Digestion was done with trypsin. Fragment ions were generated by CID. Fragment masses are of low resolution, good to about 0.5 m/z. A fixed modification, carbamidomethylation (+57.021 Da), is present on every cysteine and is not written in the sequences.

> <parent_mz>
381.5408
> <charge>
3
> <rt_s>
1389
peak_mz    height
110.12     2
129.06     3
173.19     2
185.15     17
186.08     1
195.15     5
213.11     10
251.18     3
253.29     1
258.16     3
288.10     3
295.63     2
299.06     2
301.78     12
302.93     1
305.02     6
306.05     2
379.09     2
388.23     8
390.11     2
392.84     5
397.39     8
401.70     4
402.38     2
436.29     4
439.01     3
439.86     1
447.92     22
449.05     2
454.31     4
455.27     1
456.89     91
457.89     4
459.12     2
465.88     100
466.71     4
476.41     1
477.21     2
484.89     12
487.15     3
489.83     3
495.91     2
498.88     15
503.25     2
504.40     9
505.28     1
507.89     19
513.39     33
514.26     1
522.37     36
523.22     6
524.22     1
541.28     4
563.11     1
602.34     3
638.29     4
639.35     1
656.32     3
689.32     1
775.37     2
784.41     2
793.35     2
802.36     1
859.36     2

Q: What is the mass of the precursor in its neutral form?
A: A neutral mass of 1141.601 Da follows from (m/z − 1.00728) × 3.

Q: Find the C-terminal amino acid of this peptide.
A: Lysine, symbol K.

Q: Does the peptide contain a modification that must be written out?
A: No, none to report.

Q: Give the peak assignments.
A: y4+ = 454.31, y5+ +S = 541.28, y6+ +D = 656.32, y7+ +H = 793.35, y7++ = 397.39, y8++ +H = 465.88, y9++ +L = 522.37, b2+ +VL = 213.11, b4+ +HH = 487.15, b5+ +D = 602.34, b5++ = 301.78, b7++ +SL = 401.70, b9++ +GH = 498.88, y1-H2O+ = 129.06, y4-H2O+ = 436.29, y6-H2O+ = 638.29, y7-H2O++ = 388.23, y8-H2O++ = 456.89, y9-H2O++ = 513.39, b2-H2O+ = 195.15, b7-H2O+ = 784.41, b7-H2O++ = 392.84, b9-H2O++ = 489.83, a2+ = 185.15, immonium H = 110.12, y4+ isotope = 455.27, y6-H2O+ isotope = 639.35

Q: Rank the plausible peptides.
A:
#1 VLHHDSLGHK: very strong

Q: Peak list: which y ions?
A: y4, y5, y6, y7, y8 and y9.

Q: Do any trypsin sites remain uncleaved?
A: No.

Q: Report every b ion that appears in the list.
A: b2, b4, b5, b7 and b9.